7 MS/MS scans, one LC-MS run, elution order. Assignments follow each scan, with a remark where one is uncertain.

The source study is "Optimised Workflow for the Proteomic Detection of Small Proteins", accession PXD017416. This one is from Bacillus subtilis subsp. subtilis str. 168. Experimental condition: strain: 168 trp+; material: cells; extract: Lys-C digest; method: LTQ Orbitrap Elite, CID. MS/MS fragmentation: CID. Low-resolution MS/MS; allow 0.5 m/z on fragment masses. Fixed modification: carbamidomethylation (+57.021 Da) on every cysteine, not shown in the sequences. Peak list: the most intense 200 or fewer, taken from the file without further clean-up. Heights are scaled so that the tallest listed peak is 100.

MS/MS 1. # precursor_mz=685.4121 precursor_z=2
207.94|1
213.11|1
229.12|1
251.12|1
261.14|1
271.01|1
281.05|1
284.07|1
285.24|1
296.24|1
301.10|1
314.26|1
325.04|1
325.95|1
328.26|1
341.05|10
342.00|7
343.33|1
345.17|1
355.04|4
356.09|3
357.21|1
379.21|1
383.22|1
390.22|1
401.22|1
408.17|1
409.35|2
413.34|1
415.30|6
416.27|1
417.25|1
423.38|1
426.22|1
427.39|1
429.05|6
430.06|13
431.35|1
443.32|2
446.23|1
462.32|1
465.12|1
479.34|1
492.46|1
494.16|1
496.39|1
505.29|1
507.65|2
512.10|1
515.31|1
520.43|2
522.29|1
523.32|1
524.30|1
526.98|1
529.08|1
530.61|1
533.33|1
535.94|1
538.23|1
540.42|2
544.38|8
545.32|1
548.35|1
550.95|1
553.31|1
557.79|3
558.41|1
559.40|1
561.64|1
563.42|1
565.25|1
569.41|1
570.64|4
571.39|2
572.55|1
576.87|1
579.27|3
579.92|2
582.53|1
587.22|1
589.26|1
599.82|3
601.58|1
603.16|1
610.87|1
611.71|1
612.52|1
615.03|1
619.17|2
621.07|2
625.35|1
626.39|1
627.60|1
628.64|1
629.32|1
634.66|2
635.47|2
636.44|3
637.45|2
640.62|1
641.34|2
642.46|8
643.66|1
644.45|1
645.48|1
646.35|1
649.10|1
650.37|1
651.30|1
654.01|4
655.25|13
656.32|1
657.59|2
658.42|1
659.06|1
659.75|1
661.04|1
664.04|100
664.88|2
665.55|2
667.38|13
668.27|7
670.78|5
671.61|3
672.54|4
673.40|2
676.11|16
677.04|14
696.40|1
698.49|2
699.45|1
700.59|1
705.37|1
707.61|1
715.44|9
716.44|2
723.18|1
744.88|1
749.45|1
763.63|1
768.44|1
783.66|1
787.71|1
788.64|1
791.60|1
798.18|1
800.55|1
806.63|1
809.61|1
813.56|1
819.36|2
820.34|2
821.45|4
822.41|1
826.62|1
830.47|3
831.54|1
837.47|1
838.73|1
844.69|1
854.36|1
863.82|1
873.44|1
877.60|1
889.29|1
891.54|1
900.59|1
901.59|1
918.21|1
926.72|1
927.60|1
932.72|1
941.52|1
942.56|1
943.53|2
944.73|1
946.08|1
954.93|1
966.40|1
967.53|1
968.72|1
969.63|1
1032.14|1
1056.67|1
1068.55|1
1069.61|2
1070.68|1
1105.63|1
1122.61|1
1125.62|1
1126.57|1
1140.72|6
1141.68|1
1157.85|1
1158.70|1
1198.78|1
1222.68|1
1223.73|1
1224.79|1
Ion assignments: 409.35 [b4-H2O]; 430.06 [y4-NH3]; 544.38 [y5]; 545.32 [y5 M+1]; 579.27 [y10++]; 655.25 [b6]; 656.32 [b6 M+1]; 676.11 [precursor-H2O++]; 715.44 [y6]; 716.44 [y6 M+1]; 830.47 [y7]; 831.54 [y7 M+1]; 943.53 [y8]; 944.73 [y8 M+1]; 1140.72 [y10-NH3]; 1141.68 [y10-NH3 M+1]
Proposed sequence: IVTLLDK(+43.01)PSGRK, 85%
Formula: C60H108N18O18
Protein's organism: Bacillus subtilis
Observed mass: 1368.810 Da

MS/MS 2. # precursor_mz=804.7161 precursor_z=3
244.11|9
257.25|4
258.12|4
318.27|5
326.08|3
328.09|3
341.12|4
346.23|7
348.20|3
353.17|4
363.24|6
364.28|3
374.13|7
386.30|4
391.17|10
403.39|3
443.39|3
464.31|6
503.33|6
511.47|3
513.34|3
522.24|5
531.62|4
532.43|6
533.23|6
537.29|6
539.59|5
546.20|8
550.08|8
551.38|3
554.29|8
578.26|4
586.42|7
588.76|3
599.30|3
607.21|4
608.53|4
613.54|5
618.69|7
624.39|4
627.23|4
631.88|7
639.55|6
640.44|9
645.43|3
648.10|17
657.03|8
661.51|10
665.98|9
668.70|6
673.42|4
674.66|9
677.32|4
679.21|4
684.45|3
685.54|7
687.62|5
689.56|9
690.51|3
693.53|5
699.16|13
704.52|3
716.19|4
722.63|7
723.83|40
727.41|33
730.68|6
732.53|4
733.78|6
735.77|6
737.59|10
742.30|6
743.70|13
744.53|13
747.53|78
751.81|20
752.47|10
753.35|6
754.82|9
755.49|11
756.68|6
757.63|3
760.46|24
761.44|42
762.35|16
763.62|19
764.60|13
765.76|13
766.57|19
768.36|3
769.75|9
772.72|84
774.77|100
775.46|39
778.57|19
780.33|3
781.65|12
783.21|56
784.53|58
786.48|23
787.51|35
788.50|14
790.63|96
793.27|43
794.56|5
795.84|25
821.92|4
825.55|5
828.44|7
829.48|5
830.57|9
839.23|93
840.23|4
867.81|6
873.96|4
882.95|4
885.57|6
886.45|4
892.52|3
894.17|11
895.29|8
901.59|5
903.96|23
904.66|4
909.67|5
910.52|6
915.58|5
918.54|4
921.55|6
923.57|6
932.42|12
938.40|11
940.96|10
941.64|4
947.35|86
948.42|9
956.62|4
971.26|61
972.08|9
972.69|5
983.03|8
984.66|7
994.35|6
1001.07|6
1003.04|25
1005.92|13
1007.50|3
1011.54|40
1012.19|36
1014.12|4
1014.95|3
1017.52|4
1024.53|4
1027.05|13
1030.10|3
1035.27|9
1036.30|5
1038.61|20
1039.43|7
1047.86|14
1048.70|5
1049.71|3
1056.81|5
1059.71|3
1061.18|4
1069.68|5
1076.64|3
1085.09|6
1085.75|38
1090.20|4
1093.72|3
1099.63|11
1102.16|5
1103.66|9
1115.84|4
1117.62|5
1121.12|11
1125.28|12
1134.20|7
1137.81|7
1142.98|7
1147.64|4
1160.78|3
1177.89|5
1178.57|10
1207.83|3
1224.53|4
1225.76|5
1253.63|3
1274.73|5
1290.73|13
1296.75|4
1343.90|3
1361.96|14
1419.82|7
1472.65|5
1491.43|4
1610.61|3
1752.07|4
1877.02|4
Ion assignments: 244.11 [b2]; 391.17 [b3]; 607.21 [b5]; 661.51 [y5]; 723.83 [y18+++]; 743.70 [b13-H2O++ or b13-NH3++]; 747.53 [y19+++]; 752.47 [b13++]; 774.77 [y13++]; 839.23 [y14++]; 932.42 [b16-NH3++ or b16-H2O++]; 940.96 [b16++]; 947.35 [y16++]; 1005.92 [b17++]; 1011.54 [y17++]; 1038.61 [y8]; 1039.43 [y8 M+1]; 1224.53 [y10]
Proposed sequence: (+43.01)-EAFESEKPARSVEFTEEQQK, 75%
Observed mass: 2411.126 Da

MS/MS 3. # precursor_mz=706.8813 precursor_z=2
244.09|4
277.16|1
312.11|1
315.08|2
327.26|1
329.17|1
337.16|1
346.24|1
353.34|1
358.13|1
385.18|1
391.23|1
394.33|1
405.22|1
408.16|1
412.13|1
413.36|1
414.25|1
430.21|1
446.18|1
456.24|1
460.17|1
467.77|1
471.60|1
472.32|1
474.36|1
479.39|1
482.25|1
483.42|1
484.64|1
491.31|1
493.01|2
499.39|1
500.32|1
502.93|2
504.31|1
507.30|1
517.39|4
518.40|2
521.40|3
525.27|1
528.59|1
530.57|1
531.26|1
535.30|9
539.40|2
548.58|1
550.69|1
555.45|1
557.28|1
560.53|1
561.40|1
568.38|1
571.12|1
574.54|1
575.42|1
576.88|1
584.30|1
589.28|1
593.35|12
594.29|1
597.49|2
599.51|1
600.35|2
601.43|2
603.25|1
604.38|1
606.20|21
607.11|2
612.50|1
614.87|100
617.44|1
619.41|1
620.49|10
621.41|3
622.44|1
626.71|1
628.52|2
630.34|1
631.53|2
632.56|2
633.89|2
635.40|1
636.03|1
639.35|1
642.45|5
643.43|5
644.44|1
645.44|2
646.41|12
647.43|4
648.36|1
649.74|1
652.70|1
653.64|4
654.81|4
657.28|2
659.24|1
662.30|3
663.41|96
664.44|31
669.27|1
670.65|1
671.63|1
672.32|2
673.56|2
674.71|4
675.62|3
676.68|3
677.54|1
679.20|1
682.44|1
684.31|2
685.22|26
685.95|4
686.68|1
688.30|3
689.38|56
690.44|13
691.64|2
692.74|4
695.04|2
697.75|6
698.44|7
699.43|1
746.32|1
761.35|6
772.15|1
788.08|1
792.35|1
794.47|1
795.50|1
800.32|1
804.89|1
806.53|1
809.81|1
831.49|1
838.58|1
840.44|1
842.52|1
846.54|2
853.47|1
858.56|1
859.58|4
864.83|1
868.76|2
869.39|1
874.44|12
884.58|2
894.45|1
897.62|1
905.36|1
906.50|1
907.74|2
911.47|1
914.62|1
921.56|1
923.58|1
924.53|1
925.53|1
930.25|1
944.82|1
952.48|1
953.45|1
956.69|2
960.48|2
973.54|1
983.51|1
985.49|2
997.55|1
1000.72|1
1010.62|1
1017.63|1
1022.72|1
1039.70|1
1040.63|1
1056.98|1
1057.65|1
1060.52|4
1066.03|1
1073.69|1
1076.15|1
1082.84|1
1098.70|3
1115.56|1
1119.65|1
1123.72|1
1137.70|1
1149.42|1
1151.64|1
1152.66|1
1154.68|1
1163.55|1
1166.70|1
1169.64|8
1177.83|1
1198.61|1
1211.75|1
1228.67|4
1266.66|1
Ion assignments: 244.09 [y2]; 521.40 [b6-H2O]; 539.40 [b6]; 614.87 [y11++]; 761.35 [y6]; 874.44 [y7]; 1060.52 [y9]; 1098.70 [b10]; 1169.64 [b11]; 1228.67 [y11]
Proposed sequence: AIPASVICK(+43.01)DAPK, 75%
Observed mass: 1411.748 Da

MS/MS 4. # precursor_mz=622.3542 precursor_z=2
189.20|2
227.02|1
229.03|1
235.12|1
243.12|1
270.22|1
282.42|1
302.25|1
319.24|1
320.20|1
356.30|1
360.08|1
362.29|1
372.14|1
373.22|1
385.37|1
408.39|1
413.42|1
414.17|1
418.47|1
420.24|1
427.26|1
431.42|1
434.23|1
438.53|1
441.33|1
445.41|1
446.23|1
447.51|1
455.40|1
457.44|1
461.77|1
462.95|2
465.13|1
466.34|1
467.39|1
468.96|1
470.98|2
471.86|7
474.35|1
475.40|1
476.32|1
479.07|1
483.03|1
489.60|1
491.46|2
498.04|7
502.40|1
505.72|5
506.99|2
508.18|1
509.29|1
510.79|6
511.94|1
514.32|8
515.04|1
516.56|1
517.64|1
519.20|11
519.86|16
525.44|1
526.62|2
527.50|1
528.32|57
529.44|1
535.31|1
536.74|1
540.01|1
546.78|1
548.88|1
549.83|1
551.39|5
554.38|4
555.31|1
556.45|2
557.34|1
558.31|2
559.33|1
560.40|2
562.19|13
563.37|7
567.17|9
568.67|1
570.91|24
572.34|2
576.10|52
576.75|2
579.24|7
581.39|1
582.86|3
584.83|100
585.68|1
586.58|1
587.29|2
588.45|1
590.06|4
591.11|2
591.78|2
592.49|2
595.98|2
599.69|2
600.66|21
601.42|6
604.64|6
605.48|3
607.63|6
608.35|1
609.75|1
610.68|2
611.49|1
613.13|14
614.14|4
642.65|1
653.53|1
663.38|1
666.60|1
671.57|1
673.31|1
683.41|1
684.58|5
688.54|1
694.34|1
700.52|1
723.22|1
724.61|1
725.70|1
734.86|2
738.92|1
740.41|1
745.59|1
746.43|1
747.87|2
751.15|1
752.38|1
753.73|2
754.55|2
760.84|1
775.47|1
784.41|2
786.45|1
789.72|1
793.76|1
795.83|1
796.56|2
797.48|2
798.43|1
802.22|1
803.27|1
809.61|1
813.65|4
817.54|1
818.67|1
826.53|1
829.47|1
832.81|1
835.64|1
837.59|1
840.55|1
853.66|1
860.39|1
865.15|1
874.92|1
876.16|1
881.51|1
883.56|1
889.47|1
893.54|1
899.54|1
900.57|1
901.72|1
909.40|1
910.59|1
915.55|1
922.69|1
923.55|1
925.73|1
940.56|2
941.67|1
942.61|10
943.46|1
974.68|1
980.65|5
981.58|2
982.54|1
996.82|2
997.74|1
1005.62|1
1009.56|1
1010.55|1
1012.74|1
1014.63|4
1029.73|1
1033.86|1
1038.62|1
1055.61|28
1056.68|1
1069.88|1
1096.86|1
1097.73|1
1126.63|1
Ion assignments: 528.32 [b9++]; 560.40 [y5]; 567.17 [b5-H2O]; 576.10 [b10-H2O++]; 584.83 [b10++]; 613.13 [precursor-H2O++]; 684.58 [b6]; 796.56 [b7-NH3]; 813.65 [b7]; 942.61 [b8]; 943.46 [b8 M+1]; 1055.61 [b9]; 1056.68 [b9 M+1]
Proposed sequence: (+43.01)-LRGKSVEELLG, 65% / LRGK(+43.01)SVEELLG, 15%
Observed mass: 1242.694 Da

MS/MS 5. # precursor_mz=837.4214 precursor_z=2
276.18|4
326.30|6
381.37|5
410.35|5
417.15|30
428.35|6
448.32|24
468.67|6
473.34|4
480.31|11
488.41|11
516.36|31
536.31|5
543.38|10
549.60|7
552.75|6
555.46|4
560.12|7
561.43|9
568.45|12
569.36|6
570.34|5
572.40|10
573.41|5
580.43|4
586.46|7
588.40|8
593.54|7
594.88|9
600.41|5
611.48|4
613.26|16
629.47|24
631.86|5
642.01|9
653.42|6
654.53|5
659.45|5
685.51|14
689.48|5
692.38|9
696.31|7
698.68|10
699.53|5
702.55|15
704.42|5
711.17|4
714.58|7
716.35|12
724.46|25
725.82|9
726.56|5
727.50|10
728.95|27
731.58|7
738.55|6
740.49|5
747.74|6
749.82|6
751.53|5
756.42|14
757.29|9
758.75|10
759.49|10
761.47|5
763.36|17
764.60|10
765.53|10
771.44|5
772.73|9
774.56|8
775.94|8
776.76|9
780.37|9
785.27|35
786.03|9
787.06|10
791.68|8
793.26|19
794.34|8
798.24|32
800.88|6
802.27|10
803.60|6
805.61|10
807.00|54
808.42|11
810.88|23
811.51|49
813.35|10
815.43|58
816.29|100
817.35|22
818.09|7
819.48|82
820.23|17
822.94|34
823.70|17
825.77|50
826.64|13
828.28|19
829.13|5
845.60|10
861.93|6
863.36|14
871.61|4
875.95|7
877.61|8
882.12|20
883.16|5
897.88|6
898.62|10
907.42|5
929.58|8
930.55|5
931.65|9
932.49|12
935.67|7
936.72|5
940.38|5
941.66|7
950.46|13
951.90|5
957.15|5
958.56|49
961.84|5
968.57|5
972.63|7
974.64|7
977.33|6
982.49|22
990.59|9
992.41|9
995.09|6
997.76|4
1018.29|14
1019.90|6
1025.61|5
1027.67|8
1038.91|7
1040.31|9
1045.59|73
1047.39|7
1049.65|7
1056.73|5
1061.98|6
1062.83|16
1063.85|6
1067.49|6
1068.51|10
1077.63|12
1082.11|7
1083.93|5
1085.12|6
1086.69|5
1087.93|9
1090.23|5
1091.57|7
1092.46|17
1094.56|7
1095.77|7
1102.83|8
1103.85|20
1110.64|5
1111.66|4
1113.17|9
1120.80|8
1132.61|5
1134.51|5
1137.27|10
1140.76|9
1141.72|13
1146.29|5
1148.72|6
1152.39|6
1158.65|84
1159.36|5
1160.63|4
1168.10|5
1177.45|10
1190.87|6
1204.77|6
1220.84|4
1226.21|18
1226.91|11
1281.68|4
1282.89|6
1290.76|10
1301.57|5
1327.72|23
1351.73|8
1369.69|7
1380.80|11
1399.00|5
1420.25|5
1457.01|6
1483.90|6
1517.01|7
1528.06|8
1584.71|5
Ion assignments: 276.18 [y2]; 417.15 [b4]; 448.32 [y4]; 488.41 [a5]; 516.36 [b5]; 543.38 [y5-H2O]; 561.43 [y5]; 629.47 [b6 or y11++]; 716.35 [b7]; 724.46 [y6]; 765.53 [y14++]; 811.51 [y7]; 932.49 [b9-H2O]; 950.46 [b9]; 958.56 [y8]; 1027.67 [y9-H2O]; 1045.59 [y9]; 1158.65 [y10]; 1327.72 [b12]; 1380.80 [b13-H2O]
Proposed sequence: (+43.01)-TTNGVLSFSYLTAEK, 90%
Formula: C74H116N18O26
Protein's organism: Bacillus subtilis
Observed mass: 1672.828 Da

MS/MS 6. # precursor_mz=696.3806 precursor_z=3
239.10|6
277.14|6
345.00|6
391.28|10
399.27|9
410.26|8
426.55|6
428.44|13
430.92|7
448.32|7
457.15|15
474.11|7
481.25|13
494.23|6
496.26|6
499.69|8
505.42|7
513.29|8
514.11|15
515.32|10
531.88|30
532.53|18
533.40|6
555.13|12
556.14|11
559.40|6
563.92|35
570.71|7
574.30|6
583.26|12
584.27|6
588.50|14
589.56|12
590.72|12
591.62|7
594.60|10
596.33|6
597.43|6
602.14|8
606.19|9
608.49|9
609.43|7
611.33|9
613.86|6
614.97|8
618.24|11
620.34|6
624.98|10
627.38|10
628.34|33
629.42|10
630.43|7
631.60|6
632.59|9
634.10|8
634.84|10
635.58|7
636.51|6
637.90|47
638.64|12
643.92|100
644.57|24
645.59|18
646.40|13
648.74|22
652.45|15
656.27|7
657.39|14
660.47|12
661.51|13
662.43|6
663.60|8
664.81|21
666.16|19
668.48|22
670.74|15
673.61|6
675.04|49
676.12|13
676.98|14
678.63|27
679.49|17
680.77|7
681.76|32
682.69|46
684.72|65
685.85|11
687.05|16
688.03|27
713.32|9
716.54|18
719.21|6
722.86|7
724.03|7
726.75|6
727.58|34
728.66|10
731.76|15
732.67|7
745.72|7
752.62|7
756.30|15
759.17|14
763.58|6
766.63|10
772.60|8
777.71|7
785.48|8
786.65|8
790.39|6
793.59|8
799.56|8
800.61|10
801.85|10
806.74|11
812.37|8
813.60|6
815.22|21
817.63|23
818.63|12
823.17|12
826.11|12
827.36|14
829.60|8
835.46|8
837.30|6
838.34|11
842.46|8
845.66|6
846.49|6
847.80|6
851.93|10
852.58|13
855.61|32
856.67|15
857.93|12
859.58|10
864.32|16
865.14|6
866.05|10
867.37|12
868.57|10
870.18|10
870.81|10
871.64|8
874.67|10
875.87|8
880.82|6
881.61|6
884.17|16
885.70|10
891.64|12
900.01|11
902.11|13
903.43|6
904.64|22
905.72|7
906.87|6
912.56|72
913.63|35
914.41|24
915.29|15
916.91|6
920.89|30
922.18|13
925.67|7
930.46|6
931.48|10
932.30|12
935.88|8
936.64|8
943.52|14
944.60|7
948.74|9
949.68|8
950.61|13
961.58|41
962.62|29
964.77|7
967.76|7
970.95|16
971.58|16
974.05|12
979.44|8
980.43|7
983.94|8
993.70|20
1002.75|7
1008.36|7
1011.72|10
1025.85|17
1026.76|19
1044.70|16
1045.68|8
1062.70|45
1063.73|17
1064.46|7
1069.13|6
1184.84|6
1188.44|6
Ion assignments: 399.27 [b3-NH3]; 531.88 [y10++]; 563.92 [b10++]; 588.50 [y11++]; 628.34 [b5]; 629.42 [b5 M+1]; 643.92 [y18+++]; 716.54 [y6]; 727.58 [b6]; 728.66 [b6 M+1]; 799.56 [y7-H2O]; 817.63 [y7]; 818.63 [y7 M+1]; 855.61 [b7]; 856.67 [b7 M+1]; 904.64 [y8]; 905.72 [y8 M+1]; 912.56 [b8]; 913.63 [b8 M+1]; 961.58 [y9]; 962.62 [y9 M+1]; 1062.70 [y10]; 1063.73 [y10 M+1]
Proposed sequence: (+43.01)-DTRVIVQGITGSTALFHTK, 40%
Observed mass: 2086.120 Da

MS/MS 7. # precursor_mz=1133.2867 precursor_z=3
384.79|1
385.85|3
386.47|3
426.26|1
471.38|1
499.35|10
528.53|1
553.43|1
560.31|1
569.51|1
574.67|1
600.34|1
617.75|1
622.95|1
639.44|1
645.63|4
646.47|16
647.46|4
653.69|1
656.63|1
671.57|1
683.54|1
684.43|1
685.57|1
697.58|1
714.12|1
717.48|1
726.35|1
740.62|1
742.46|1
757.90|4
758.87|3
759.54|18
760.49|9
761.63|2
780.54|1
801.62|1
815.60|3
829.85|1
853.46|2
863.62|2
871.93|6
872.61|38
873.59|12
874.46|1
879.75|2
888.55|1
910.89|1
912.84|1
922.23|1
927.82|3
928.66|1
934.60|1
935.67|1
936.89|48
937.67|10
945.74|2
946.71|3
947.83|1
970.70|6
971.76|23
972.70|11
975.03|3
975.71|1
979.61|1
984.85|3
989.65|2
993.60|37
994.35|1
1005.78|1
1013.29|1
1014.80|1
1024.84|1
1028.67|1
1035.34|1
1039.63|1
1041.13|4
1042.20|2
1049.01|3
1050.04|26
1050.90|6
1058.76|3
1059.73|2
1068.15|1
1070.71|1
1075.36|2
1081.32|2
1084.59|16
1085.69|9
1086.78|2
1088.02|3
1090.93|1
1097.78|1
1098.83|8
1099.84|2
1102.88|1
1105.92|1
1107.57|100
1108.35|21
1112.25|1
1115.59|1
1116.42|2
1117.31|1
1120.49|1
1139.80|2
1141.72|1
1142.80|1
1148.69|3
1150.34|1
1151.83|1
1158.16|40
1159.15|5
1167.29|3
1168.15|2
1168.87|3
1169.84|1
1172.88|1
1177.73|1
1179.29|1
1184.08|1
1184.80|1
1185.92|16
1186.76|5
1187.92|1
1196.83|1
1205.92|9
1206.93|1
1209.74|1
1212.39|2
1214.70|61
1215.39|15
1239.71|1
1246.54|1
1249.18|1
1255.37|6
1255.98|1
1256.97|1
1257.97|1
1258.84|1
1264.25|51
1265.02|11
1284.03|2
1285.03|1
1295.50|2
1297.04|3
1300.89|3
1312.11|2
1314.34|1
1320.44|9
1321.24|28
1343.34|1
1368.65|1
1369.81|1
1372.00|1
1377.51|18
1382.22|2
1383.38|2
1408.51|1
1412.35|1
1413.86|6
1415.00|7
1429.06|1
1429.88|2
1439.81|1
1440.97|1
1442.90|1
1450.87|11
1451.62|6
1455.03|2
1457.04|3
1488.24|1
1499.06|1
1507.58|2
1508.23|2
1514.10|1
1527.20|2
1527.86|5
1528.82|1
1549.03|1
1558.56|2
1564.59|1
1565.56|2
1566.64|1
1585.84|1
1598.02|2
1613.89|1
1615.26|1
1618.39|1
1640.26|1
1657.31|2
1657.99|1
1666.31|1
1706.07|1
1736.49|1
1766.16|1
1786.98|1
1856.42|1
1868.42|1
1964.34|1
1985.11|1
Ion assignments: 499.35 [b4]; 645.63 [y6]; 646.47 [b5]; 647.46 [b5 M+1]; 759.54 [b6]; 760.49 [b6 M+1]; 872.61 [b7]; 873.59 [b7 M+1]; 936.89 [y18++]; 971.76 [b8]; 972.70 [b8 M+1]; 1050.04 [y20++]; 1058.76 [y10]; 1059.73 [y10 M+1]; 1107.57 [y21++]; 1148.69 [y22-H2O++]; 1168.87 [b10-NH3]; 1169.84 [b10-NH3 M+1]; 1185.92 [b10]; 1186.76 [b10 M+1]; 1300.89 [b11]; 1320.44 [y25++]; 1377.51 [b25++]; 1413.86 [b12]; 1415.00 [b12 M+1]
Proposed sequence: (+43.01)-NLDLFLLVITDILENDSLALAIGNEAAKVEK, 90%
Formula: C152H253N37O50
Protein's organism: Bacillus subtilis
Observed mass: 3396.838 Da